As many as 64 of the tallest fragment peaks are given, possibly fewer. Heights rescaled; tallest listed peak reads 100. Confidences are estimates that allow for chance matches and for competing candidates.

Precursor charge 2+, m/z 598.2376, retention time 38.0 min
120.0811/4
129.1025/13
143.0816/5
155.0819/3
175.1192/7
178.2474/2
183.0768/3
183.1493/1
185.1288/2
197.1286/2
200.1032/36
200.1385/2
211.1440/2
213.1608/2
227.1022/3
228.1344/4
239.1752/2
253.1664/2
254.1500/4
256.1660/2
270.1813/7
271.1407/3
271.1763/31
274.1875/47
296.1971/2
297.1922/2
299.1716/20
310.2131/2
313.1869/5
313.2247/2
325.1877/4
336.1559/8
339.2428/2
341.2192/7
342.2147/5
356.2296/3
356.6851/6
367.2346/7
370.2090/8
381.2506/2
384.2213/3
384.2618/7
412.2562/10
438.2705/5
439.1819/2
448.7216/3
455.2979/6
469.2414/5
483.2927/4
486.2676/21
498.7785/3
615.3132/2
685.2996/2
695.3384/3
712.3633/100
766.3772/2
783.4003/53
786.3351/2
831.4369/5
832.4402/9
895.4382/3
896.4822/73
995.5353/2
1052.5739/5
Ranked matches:
1. FDM(+15.99)SEYMEK | 55%
Neutral mass: 1194.461 Da
Fragment matches:
120.0811,immonium F
129.1025,y(1)-H2O
786.3351,y(6)

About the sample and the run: The sample was sourced from Moorella thermoacetica ATCC 39073. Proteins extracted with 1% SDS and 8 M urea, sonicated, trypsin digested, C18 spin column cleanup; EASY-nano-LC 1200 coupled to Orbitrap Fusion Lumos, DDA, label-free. Sample conditions: strain: ATCC 39073. The peptides come from proteins digested with trypsin. MS2 spectra: HCD, acquired on Orbitrap Fusion Lumos.